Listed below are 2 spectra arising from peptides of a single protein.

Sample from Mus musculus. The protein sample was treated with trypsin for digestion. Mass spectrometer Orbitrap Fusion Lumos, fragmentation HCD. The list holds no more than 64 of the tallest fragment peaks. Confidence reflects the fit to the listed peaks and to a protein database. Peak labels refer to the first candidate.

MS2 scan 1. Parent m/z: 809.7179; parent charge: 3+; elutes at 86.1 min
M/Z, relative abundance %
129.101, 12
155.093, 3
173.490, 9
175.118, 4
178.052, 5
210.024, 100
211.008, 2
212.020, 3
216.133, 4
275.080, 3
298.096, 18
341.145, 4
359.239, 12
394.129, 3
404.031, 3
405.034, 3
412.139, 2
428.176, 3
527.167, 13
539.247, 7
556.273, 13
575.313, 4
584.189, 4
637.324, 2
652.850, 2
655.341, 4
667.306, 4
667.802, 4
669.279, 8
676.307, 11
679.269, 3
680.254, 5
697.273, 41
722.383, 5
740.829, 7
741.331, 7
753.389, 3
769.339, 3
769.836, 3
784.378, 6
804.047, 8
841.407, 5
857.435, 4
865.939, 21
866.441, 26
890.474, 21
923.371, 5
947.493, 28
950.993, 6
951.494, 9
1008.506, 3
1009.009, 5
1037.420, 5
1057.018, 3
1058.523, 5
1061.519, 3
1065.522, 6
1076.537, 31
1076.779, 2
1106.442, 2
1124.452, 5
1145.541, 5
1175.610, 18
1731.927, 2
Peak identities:
175.12 y1
359.24 y3
575.31 y5
722.38 y6
890.47 y8
947.49 y9
1076.54 y10
1175.61 y11
865.94 y16²⁺
950.99 y18²⁺
1008.51 y19²⁺
1065.52 y20²⁺
1145.54 y21²⁺
298.10 b2
412.14 b3
527.17 b4
584.19 b5
697.27 b6
923.37 b8
1037.42 b9
1124.45 b10
676.31 b12²⁺
740.83 b13²⁺
769.34 b14²⁺
1058.52 y10-H2O
857.44 y16-NH3²⁺
1057.02 y20-NH3²⁺
394.13 b3-H2O
679.27 b6-H2O
680.25 b6-NH3
1106.44 b10-H2O
667.31 b12-H2O²⁺
669.28 a6
804.05 precursor-NH3³⁺
216.13 int(SK)
275.08 int(C(+57.02)N)
341.15 int(PEN)
428.18 int(PENS)
556.27 int(PENSK)
655.34 int(PENSKV)
667.80 b12-H2O²⁺+i
741.33 b13²⁺+i
769.84 b14²⁺+i
866.44 y16²⁺+i
951.49 y18²⁺+i
1009.01 y19²⁺+i
Top hit: HC(+57.02)NN(+0.98)GIPENSKVEGPAFTDAIR (prob. 0.99)

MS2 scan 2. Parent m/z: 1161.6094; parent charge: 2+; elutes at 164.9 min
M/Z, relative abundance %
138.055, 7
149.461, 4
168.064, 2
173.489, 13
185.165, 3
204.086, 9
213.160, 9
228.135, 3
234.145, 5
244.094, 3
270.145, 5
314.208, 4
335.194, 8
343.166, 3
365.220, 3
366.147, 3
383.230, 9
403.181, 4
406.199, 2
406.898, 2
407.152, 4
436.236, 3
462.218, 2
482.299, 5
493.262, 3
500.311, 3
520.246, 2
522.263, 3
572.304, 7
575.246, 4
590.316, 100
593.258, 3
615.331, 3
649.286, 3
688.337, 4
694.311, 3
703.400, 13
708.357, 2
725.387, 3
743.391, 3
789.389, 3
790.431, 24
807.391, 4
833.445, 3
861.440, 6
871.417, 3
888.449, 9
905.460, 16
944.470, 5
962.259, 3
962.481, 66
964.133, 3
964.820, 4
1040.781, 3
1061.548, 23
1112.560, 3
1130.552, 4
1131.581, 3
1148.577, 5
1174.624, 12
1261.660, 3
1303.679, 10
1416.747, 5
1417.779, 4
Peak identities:
234.15 y2
335.19 y3
436.24 y4
493.26 y5
590.32 y6
703.40 y7
790.43 y8
905.46 y9
962.48 y10
1061.55 y11
1174.62 y12
1303.68 y13
1416.75 y14
213.16 b2
314.21 b3
500.31 b5
615.33 b6
743.39 b7
1148.58 b10
1261.66 b11
1417.78 b13
572.30 y6-H2O
944.47 y10-H2O
522.26 y11-H2O²⁺
383.23 b4-H2O
482.30 b5-H2O
725.39 b7-H2O
888.45 b8-H2O
1130.55 b10-H2O
185.17 a2
244.09 int(DQ)
403.18 int(TSVD)
406.20 int(YLE)
Top hit: VLTSVDQYLELVGN(+0.98)SLPGTTSK (prob. 0.99)

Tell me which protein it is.
Protein Niban 2 (Niban2, Q8R1F1).

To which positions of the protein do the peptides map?
VLTSVDQYLELVGNSLPGTTSK (124-145), HCNNGIPENSKVEGPAFTDAIR (193-214).

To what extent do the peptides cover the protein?
Coverage: 44 of 749 residues, 6%.